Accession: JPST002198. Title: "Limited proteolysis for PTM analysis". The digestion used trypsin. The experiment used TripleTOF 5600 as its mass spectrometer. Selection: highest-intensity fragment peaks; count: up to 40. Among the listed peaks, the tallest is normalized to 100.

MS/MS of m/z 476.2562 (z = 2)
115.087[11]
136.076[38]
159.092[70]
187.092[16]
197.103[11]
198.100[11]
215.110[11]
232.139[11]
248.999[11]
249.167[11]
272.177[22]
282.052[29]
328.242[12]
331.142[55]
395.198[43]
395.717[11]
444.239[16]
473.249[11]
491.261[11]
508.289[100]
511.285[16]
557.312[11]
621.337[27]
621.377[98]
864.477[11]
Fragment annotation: 232.139 -> y2 +GR; 395.198 -> y3 +Y; 508.289 -> y4 +L; 621.377 -> y5 +L; 864.477 -> y7 +GW; 331.142 -> b3 +SGW; 557.312 -> b5 +LL; 215.110 -> y2-NH3; 491.261 -> y4-NH3; 395.717 -> y6-NH3++; 136.076 -> imm Y; 159.092 -> imm W
Candidates:
1. SGWLLYGR (prob. 0.99)
Mods: none
Elemental formula: C45H66N12O11
Calculated mass: 950.4974 Da
Mass error: +0.5 ppm
Share of listed intensity explained: 70%
Bond coverage: 5 of 7
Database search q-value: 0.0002
Source protein: Phosphoserine phosphatase (serB, P0AGB1)
Organism: Escherichia coli
Measured neutral mass: 950.498 Da
Residues the ladder does not order: G2-W3, G7-R8